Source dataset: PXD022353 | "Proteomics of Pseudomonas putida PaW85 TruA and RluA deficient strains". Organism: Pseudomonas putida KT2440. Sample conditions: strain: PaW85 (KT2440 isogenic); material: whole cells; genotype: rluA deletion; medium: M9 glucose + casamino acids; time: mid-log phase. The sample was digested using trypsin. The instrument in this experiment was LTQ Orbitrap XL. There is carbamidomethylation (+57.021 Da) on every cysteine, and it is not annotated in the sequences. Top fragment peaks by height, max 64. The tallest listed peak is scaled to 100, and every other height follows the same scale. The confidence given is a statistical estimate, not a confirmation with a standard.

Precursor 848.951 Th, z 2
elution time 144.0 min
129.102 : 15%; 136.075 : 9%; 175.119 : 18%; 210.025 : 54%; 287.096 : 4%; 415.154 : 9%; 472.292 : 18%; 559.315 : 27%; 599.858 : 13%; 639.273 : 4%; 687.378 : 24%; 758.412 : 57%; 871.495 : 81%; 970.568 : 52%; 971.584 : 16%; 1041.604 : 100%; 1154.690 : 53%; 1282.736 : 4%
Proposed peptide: NGDQQLAVLAQSPSLR
Confidence: 0.85
Runners-up: NGDQQIAVLAQSPSLR, probability 0.10
These differ only by I and L, which have the same mass.
PTMs: none
Formula: C71H121N23O25
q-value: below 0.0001
Protein match: Methyl-accepting chemotaxis transducer (PP_2310, Q88KI0)
Protein's organism: Pseudomonas putida
Measured neutral mass: 1695.887 Da
Stretches of unproven order: N1-D3, P13-L15
Marked peaks (first sequence):
y10 1041.604
y8 871.495
y7 758.412
y11 1154.690
y9 970.568
y5 559.315
y6 687.378
y4 472.292
y1 175.119
b4 415.154
y12 1282.736
b3 287.096
b6-17 639.273